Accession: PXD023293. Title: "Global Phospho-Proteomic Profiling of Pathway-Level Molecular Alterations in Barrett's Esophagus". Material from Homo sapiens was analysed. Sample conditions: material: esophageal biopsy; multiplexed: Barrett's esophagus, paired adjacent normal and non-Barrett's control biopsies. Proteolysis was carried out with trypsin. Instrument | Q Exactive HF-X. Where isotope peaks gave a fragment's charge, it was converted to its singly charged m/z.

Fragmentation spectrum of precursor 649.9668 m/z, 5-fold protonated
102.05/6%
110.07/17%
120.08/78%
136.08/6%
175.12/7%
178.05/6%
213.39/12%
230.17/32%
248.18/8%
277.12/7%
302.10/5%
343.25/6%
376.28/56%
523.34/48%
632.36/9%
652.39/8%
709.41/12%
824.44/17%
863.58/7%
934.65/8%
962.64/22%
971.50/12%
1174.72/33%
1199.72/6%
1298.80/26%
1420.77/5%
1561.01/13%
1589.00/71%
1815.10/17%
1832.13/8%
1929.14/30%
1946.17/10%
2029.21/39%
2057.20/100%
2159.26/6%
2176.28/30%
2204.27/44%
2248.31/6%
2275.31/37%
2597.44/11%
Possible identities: {"(+229.16)-LYK(+229.16)VPDGK(+229.16)PENQFAFN(+0.98)GEFK(+229.16)": "99%"}
Chemical formula: C141[13C]16H237N29[15N]4O40
Calculated mass: 3244.7944 Da
Explained intensity: 84%
Protein: Inorganic pyrophosphatase 2, mitochondrial (PPA2, Q9H2U2)
Taxon: Homo sapiens
Observed mass: 3244.798 Da
Order not shown by the fragments: Y2-K3, P5-D6, G7-K8, P9-E10
What each peak is:
102.05 → immonium E
120.08 → immonium F
136.08 → immonium Y
230.17 → intact tag
277.12 → int EF
302.10 → int N(+0.98)GE
343.25 → b1
376.28 → y1
523.34 → y2
652.39 → y3
709.41 → y4
824.44 → y5
863.58 → b3
934.65 → a4
962.64 → b4
971.50 → y6
1174.72 → b6
1561.01 → a8
1589.00 → b8
1815.10 → b10
1929.14 → b11
2029.21 → a12
2057.20 → b12
2176.28 → a13
2204.27 → b13
2275.31 → b14